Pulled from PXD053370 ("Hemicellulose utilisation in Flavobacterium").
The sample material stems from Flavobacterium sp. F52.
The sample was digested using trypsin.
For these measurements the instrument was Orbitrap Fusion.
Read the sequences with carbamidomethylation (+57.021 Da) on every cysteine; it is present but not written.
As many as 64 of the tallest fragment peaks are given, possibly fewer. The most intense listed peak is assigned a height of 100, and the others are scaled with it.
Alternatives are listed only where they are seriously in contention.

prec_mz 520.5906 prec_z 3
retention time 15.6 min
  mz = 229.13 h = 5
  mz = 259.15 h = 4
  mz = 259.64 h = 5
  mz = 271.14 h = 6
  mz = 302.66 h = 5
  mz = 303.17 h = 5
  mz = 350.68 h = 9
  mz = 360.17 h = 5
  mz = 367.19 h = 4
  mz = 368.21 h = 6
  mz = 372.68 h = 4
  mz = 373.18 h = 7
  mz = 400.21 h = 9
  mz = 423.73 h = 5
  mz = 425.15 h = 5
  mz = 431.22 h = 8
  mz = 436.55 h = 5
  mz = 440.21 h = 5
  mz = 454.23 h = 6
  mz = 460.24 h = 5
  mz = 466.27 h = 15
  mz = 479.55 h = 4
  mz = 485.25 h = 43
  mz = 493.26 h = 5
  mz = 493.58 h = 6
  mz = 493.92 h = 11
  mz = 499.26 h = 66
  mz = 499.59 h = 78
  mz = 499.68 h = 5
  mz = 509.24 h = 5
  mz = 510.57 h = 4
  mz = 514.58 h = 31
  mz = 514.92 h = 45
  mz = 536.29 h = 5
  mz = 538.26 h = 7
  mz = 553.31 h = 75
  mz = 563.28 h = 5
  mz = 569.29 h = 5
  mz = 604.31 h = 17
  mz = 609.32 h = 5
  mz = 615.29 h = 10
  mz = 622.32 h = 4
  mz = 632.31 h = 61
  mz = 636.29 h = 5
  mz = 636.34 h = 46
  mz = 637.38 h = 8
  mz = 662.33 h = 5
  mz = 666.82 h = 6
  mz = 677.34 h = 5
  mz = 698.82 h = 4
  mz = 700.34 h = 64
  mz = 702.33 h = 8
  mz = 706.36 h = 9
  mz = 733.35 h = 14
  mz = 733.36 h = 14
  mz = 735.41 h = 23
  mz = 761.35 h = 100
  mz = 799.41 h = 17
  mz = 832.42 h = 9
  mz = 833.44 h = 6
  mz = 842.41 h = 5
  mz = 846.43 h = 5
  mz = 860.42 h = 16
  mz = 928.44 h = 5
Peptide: AREQFEVM[Oxidation]SYKR
Match probability: 0.99
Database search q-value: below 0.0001
Protein: Small ribosomal subunit protein uS10 (rpsJ, A0ABY0LZJ7)
Observed mass: 1558.750 Da
Fragment ions: {"y5²⁺": 350.68, "y6²⁺": 400.21, "y3": 466.27, "b4": 485.25, "precursor-CH4SO³⁺": 499.26, "precursor-CH4SO³⁺ M+1": 499.59, "precursor-H2O³⁺": 514.58, "precursor-NH3³⁺": 514.92, "y4-NH3": 536.29, "y8²⁺": 538.26, "y4": 553.31, "a5": 604.31, "b5-NH3": 615.29, "b5": 632.31, "y5-CH4SO": 636.34, "y10²⁺": 666.82, "y5": 700.34, "a6": 733.36, "y6-CH4SO": 735.41, "b6": 761.35, "y6": 799.41, "a7": 832.42, "b7-H2O": 842.41, "b7": 860.42, "y7": 928.44}